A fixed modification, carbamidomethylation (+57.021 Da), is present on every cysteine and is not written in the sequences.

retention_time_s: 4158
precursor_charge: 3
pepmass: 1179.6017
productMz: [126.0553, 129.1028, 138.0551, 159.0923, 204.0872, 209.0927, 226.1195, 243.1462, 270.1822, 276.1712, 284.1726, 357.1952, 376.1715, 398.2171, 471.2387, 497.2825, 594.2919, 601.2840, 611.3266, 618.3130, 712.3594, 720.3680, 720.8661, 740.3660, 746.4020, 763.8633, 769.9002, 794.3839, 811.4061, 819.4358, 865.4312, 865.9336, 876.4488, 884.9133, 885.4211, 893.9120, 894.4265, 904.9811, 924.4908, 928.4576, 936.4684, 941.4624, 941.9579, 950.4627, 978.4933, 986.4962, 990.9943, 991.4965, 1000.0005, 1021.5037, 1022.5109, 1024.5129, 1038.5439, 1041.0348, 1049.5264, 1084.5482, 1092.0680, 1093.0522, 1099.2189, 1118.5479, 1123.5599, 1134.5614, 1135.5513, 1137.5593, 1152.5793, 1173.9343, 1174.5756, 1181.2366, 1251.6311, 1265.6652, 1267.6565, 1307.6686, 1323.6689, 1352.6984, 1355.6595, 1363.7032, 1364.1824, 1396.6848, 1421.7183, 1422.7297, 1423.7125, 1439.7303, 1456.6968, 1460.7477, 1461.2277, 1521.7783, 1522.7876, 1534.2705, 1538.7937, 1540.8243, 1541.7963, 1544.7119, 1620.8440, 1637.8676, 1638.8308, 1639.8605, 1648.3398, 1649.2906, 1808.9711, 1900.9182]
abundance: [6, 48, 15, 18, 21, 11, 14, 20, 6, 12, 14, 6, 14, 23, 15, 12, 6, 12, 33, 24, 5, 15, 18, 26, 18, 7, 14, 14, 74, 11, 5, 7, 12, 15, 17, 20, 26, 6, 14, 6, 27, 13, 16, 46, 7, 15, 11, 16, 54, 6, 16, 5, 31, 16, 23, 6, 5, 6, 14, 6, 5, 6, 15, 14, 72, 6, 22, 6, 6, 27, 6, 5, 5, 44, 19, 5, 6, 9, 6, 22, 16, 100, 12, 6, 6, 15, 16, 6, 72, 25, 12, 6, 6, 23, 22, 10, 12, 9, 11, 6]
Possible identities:
* KNPMFKFETTMTSWGLVVSSINNIAENVNHK (99%)
Modified residues: none; Elemental formula: C157H246N42O47S2; Calculated mass: 3535.7592 Da; Precursor error: +6.8 ppm; Share of listed intensity explained: 75%; Organism: Homo sapiens
Ion assignments:
ion	m/z
y13	1439.7303
y7	811.4061
y10	1152.5793
y14	1538.7937
b17 2+	1000.0005
y1-H2O	129.1028
b16 2+	950.4627
y12	1352.6984
y5	611.3266
y9	1038.5439
y11	1265.6652
y6	740.3660
b5	618.3130
b18 2+	1049.5264
y3	398.2171
y15	1637.8676
y29-H2O 2+	1638.8308
b2	243.1462
b15 2+	893.9120
b11	1355.6595
b6	746.4020
y13 2+ M+1	720.8661
W immonium	159.0923
b15-H2O 2+ M+1	885.4211
y14-NH3 M+1	1522.7876
b16-NH3 2+	941.9579
b8	1022.5109
b17-NH3 2+	991.4965
y19 2+	1041.0348
y10-NH3	1135.5513
y14-NH3	1521.7783
y13 2+	720.3680
b4	471.2387
b15-H2O 2+	884.9133
y7-NH3	794.3839
y2	284.1726
y8	924.4908
internal PMF	376.1715
b2-NH3	226.1195
y14 2+	769.9002
b16-H2O 2+	941.4624
y4	497.2825
b12	1456.6968
internal FK	276.1712
b5-NH3	601.2840
b7-NH3	876.4488
b17-H2O 2+	990.9943
y15 2+	819.4358
b13-NH3 2+	763.8633
internal GLV	270.1822
y5-NH3	594.2919
p-NH3 3+	1173.9343
internal WGL	357.1952
b19-NH3 2+	1084.5482
y9-NH3	1021.5037
y15-NH3	1620.8440
y10-H2O	1134.5614
y13-H2O	1421.7183
b19 2+	1093.0522
b24 2+	1363.7032
b9	1123.5599

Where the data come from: organism=Homo sapiens. The proteins had been digested by trypsin. The peptide ions were fragmented by HCD.